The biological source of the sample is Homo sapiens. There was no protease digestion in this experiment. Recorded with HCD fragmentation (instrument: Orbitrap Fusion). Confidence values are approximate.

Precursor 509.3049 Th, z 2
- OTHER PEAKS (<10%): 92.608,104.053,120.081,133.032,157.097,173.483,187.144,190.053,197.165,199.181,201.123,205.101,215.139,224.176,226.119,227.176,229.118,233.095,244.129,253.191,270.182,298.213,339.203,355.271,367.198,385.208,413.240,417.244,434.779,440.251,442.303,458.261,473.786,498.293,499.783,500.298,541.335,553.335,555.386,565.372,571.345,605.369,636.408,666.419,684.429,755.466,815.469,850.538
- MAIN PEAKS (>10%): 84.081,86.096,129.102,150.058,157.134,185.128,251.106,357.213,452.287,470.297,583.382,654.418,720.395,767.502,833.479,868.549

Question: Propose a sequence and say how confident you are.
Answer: AILDKLITM (0.99)

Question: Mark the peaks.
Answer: 150.06 = y1 | 251.11 = y2 | 605.37 = y5 | 720.40 = y6 | 833.48 = y7 | 417.24 = y7^2 | 473.79 = y8^2 | 185.13 = b2 | 298.21 = b3 | 413.24 = b4 | 541.34 = b5 | 654.42 = b6 | 767.50 = b7 | 868.55 = b8 | 434.78 = b8^2 | 233.10 = y2-H2O | 815.47 = y7-H2O | 636.41 = b6-H2O | 850.54 = b8-H2O | 157.13 = a2 | 500.30 = precursor-H2O^2 | 187.14 = int IT-CO | 199.18 = int IL-CO | 201.12 = int LD-CO | 215.14 = int IT | 227.18 = int IL | 229.12 = int LD | 244.13 = int DK | 355.27 = int KLI | 357.21 = int LDK | 470.30 = int ILDK | 84.08 = Imm-K-NH3 | 86.10 = Imm-L/I | 104.05 = Imm-M

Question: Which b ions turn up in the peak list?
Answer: b2, b3, b4, b5, b6, b7 and b8.

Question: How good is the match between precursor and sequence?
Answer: Using the theoretical m/z of 509.3043, one obtains an error of +1.2 ppm.